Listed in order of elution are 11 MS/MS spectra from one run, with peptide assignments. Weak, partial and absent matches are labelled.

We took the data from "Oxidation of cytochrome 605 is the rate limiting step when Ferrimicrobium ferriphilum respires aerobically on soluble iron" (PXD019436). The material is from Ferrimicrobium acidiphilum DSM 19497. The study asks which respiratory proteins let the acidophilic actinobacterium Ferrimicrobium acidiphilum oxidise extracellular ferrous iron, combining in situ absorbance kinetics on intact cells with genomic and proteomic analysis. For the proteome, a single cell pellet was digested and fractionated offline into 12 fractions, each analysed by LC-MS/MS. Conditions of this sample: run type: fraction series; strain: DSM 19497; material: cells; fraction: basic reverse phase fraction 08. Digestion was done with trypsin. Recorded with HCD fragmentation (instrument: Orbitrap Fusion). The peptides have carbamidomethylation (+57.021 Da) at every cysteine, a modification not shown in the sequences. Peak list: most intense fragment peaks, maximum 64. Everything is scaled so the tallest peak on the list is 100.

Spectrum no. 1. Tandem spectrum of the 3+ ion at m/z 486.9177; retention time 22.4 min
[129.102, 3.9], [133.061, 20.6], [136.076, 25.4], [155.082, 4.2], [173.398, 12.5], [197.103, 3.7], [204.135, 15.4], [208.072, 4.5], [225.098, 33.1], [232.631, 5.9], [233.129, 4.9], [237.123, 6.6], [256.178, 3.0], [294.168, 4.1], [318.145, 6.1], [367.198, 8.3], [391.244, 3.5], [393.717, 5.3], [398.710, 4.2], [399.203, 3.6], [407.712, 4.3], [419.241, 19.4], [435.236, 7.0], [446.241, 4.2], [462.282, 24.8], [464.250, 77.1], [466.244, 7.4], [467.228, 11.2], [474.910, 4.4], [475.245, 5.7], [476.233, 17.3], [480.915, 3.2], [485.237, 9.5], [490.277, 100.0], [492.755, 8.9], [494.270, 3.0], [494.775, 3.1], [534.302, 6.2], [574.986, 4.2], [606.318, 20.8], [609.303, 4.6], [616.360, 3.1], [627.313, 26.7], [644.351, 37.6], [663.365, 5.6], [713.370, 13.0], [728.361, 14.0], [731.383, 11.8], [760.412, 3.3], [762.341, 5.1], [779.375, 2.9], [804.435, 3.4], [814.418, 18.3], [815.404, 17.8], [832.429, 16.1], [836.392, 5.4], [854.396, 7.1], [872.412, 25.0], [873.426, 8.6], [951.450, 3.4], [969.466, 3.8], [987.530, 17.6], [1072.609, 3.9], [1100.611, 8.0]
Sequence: RVYAPGSTYPYGK
Estimated confidence: 99%
Other possibilities: none found
Cleavages seen: 10 of 12
Matched peaks: y1-H2O at 129.102, Y immonium at 136.076, internal PG at 155.082, y2 at 204.135, y4(2+) at 232.631, b2 at 256.178, b5(2+) at 294.168, internal PYG at 318.145, y3 at 367.198, a3 at 391.244, b8-H2O(2+) at 407.712, b3 at 419.241, y4-H2O at 446.241, a4 at 462.282, y4 at 464.250, y9-H2O(2+) at 476.233, precursor-H2O(3+) at 480.915, y9(2+) at 485.237, b4 at 490.277, a6 at 616.360, y5 at 627.313, b6 at 644.351, b7-H2O at 713.370, y6 at 728.361, b7 at 731.383, a8 at 804.435, b8-H2O at 814.418, b8 at 832.429, y8-H2O at 854.396, y8 at 872.412, y9-H2O at 951.450, y9 at 969.466

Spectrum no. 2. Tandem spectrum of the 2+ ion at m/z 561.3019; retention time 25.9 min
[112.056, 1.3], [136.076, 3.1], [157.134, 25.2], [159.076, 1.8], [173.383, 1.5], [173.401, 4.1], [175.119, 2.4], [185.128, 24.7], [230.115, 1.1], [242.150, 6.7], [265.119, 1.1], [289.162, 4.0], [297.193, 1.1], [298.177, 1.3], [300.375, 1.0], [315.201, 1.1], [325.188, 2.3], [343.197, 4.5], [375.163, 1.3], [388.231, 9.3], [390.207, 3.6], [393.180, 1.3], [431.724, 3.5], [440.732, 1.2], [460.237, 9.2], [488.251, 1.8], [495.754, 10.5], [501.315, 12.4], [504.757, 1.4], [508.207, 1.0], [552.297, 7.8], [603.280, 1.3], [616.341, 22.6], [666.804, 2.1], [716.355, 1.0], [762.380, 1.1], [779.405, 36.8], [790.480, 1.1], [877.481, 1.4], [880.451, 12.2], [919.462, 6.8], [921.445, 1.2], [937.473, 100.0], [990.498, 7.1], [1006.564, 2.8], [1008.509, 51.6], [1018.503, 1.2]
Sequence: IAGTYDIVNR
Estimated confidence: 99%
Other possibilities: none found
Cleavages seen: 9 of 9
Matched peaks: Y immonium at 136.076, a2 at 157.134, internal GT at 159.076, y1 at 175.119, b2 at 185.128, internal AGT at 230.115, b3 at 242.150, internal TY at 265.119, y2 at 289.162, a4 at 315.201, b4-H2O at 325.188, b4 at 343.197, y3 at 388.231, y6(2+) at 390.207, internal AGTY at 393.180, y7-H2O(2+) at 431.724, y7(2+) at 440.732, y8-H2O(2+) at 460.237, b5-H2O at 488.251, y9-H2O(2+) at 495.754, y4 at 501.315, y9(2+) at 504.757, precursor-H2O(2+) at 552.297, b6-H2O at 603.280, y5 at 616.341, b7-H2O at 716.355, y6-NH3 at 762.380, y6 at 779.405, y7 at 880.451, y8-H2O at 919.462, y8 at 937.473, y9-H2O at 990.498, y9 at 1008.509

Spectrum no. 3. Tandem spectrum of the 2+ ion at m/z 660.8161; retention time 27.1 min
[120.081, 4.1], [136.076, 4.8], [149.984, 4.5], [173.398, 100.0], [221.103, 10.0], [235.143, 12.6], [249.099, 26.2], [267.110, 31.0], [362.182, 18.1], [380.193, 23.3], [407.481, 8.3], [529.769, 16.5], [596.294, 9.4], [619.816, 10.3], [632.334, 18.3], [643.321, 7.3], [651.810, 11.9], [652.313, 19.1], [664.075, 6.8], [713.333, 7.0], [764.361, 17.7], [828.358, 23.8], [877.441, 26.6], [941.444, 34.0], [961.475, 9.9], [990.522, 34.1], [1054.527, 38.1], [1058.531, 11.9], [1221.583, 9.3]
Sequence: EHLIDM(+15.99)DYLR
Estimated confidence: 99%
Other possibilities: none found
Cleavages seen: 5 of 9
Matched peaks: Y immonium at 136.076, b2-H2O at 249.099, b2 at 267.110, b3-H2O at 362.182, b3 at 380.193, y9(2+) at 596.294, precursor-H2O(2+) at 651.810, precursor-NH3(2+) at 652.313, y5 at 713.333, y6-CH4SO at 764.361, y6 at 828.358, y7-CH4SO at 877.441, y7 at 941.444, y8-CH4SO at 990.522, y8 at 1054.527

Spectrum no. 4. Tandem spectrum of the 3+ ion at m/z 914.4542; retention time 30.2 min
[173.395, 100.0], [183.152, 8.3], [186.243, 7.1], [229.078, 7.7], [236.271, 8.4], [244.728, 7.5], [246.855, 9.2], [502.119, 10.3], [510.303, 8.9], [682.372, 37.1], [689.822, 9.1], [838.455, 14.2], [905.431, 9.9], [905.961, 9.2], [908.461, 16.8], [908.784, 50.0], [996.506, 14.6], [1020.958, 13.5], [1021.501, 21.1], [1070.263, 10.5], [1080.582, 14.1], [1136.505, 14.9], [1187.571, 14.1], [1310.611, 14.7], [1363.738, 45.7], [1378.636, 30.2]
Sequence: RTEVFTTADDNQPSVEIHVLQGER
Estimated confidence: 60%
Other possibilities: none found
Matched peaks: y12(2+) at 682.372, b12(2+) at 689.822, y7 at 838.455, precursor-H2O(3+) at 908.461, precursor-NH3(3+) at 908.784, b9 at 1021.501, y9 at 1080.582, y12 at 1363.738, b12 at 1378.636

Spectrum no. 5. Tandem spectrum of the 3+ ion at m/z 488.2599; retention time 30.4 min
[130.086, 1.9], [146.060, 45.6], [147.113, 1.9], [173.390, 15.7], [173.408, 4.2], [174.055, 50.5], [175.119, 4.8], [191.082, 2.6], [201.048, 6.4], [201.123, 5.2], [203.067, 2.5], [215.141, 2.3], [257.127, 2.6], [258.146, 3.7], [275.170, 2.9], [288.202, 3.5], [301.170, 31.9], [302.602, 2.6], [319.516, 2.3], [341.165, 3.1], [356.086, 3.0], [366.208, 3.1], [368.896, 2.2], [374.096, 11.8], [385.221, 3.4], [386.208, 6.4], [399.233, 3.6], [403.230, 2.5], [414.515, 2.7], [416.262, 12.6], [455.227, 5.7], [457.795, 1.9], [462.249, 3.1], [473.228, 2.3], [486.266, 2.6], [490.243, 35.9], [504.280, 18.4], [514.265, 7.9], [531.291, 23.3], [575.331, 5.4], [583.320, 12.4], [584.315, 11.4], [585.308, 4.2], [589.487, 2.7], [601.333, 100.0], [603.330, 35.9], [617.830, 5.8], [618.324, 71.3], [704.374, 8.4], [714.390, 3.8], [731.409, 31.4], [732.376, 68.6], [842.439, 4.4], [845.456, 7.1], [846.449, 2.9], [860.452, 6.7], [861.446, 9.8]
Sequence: RFGEIELSDQLR
Estimated confidence: 99%
Other possibilities: none found
Cleavages seen: 8 of 11
Matched peaks: y1 at 175.119, internal LS at 201.123, internal SD at 203.067, y2 at 288.202, y6(2+) at 366.208, y3-NH3 at 399.233, y3 at 416.262, a4 at 462.249, b4 at 490.243, y4-NH3 at 514.265, y4 at 531.291, a5 at 575.331, b5 at 603.330, y5 at 618.324, a6 at 704.374, y6 at 731.409, b6 at 732.376, y7-H2O at 842.439, b7 at 845.456, y7 at 860.452

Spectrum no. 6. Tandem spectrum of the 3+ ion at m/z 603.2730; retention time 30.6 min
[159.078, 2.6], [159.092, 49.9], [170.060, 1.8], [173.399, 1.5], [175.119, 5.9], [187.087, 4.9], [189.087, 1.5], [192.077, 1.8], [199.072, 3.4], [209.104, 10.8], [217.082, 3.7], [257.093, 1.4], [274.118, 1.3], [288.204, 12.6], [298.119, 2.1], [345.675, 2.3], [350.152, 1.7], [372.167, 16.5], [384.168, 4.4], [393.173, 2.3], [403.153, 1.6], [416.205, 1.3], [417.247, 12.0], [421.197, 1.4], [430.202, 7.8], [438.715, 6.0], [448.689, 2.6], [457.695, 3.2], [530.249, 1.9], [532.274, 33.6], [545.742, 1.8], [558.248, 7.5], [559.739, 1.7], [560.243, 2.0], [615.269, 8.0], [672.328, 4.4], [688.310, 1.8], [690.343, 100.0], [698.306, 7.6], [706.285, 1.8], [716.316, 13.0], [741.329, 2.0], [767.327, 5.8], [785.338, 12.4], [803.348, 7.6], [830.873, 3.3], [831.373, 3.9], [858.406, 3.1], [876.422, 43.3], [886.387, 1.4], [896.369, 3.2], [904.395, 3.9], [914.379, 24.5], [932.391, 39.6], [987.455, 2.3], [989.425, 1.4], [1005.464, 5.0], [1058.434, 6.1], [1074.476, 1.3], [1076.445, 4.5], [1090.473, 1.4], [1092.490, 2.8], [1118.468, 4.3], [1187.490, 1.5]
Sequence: AHYWGTSEWSADEIR
Estimated confidence: 99%
Other possibilities: none found
Cleavages seen: 12 of 14
Matched peaks: internal GT at 159.078, W immonium at 159.092, y1 at 175.119, internal TS at 189.087, internal SE-H2O at 199.072, b2 at 209.104, internal SE at 217.082, internal WS at 274.118, y2 at 288.204, y6(2+) at 345.675, internal YW at 350.152, b3 at 372.167, b7-H2O(2+) at 393.173, y3 at 417.247, y7-NH3(2+) at 430.202, y7(2+) at 438.715, b8-H2O(2+) at 457.695, a4 at 530.249, y4 at 532.274, b4 at 558.248, b9(2+) at 559.739, b9(2+) M+1 at 560.243, b5 at 615.269, y6-H2O at 672.328, y6 at 690.343, b6-H2O at 698.306, b6 at 716.316, b7-H2O at 785.338, b7 at 803.348, y7-H2O at 858.406, y7 at 876.422, a8 at 904.395, b8-H2O at 914.379, b8 at 932.391, y8-H2O at 987.455, y8 at 1005.464, a9 at 1090.473, y9 at 1092.490, b9 at 1118.468, b10-H2O at 1187.490

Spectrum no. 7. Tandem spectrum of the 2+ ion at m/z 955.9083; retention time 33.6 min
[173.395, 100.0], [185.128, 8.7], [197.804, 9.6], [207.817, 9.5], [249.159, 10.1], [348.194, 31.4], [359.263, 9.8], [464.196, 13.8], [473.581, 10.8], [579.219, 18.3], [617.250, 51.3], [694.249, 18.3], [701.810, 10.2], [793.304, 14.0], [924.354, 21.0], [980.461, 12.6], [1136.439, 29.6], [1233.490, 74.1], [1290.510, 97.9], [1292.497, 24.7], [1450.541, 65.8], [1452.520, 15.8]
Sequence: LAYLCGPPDMVDDCER
Estimated confidence: 99%
Other possibilities: none found
Cleavages seen: 10 of 15
Matched peaks: b2 at 185.128, b3 at 348.194, y3 at 464.196, y4 at 579.219, y10(2+) at 617.250, y5 at 694.249, y7 at 924.354, y9 at 1136.439, y10 at 1233.490, y11 at 1290.510, y12 at 1450.541

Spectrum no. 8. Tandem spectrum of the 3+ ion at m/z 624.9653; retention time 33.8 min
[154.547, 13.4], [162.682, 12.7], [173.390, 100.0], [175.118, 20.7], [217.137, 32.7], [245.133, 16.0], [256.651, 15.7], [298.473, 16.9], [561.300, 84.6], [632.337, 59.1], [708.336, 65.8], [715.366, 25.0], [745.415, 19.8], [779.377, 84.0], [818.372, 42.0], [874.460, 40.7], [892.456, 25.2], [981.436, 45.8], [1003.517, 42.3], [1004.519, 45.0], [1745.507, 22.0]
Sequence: IGEEGQGFYIAM(+15.99)GTLDR
Estimated confidence: 90%
Other possibilities: none found
Cleavages seen: 6 of 16
Matched peaks: y1 at 175.118, y5 at 561.300, y6 at 708.336, y7 at 779.377, b8 at 818.372, y8-H2O at 874.460, y8 at 892.456, b9 at 981.436

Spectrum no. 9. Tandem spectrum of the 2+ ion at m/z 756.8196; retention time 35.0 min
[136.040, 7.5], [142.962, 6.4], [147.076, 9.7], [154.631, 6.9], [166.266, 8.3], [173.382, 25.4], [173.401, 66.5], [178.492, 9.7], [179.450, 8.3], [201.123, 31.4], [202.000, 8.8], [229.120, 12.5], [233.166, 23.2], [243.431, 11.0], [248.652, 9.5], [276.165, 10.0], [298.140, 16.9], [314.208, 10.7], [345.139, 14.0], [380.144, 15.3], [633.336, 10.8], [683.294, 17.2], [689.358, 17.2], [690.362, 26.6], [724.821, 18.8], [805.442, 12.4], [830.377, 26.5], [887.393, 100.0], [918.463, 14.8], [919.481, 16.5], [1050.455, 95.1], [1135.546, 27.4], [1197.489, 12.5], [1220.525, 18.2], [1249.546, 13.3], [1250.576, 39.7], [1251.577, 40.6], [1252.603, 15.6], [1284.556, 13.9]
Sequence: DLSM(+15.99)YGFEDYTR
Estimated confidence: 99%
Other possibilities: none found
Cleavages seen: 7 of 11
Matched peaks: a2 at 201.123, b2 at 229.120, y2 at 276.165, b3-H2O at 298.140, internal DYT at 380.144, y5 at 683.294, precursor-CH4SO(2+) at 724.821, y6 at 830.377, y7 at 887.393, y8 at 1050.455, y9 at 1197.489, y10-CH4SO at 1220.525

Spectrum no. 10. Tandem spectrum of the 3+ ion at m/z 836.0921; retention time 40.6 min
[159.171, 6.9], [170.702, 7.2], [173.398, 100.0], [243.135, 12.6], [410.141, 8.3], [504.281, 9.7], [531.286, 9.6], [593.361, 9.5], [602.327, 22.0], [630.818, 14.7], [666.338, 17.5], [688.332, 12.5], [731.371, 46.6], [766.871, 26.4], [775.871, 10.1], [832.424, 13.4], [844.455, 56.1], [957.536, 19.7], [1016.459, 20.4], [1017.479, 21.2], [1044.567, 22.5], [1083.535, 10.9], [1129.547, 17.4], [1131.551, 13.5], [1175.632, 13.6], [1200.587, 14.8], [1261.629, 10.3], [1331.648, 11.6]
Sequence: ELVGAHPQLGEEAMSLIEADAAVR
Estimated confidence: 90%
Other possibilities: none found
Cleavages seen: 10 of 23
Matched peaks: b2 at 243.135, y5 at 531.286, y6 at 602.327, b12(2+) at 630.818, b13(2+) at 666.338, y7 at 731.371, b15-NH3(2+) at 766.871, b8 at 832.424, y8 at 844.455, y9 at 957.536, y10 at 1044.567, y11 at 1175.632, b13 at 1331.648

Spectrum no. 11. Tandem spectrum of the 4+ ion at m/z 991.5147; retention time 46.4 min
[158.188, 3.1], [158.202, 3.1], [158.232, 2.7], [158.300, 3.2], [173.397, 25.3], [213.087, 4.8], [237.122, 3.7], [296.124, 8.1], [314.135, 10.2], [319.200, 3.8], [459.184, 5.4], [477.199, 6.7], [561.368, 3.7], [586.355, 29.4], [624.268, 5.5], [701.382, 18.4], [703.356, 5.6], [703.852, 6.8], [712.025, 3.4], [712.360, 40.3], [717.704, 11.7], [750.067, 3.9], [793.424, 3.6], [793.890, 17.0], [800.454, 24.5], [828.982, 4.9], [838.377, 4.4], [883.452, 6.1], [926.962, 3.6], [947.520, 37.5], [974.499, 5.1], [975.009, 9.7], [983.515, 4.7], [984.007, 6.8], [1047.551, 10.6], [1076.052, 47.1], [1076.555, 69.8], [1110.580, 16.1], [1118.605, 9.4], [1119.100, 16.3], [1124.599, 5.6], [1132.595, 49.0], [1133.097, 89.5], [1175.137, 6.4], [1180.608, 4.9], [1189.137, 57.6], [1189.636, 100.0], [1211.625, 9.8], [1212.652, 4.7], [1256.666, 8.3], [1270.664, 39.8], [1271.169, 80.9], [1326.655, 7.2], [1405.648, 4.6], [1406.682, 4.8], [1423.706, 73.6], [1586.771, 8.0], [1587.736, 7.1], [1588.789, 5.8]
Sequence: ASTNLAVFHSPFLAHATSLQGLLYPDTYFVDPLGTAK
Estimated confidence: 90%
Other possibilities: none found
Cleavages seen: 16 of 36
Matched peaks: internal PD at 213.087, internal PDT-H2O at 296.124, internal PDT at 314.135, y3 at 319.200, internal YPDT at 477.199, y6 at 586.355, internal PDTYF at 624.268, y7 at 701.382, y13-H2O(2+) at 703.356, y13-NH3(2+) at 703.852, y13(2+) at 712.360, b21(3+) at 717.704, y14(2+) at 793.890, y8 at 800.454, b17(2+) at 883.452, b18(2+) at 926.962, y9 at 947.520, b19-H2O(2+) at 974.499, b19-NH3(2+) at 975.009, b19(2+) at 983.515, b20(2+) at 1047.551, b21(2+) at 1076.052, b21(2+) M+1 at 1076.555, y10 at 1110.580, b22(2+) at 1132.595, b22(2+) M+1 at 1133.097, b23(2+) at 1189.137, b23(2+) M+1 at 1189.636, y11 at 1211.625, b24(2+) at 1270.664, b24(2+) M+1 at 1271.169, y12 at 1326.655, y13-NH3 at 1406.682, y13 at 1423.706, y14 at 1586.771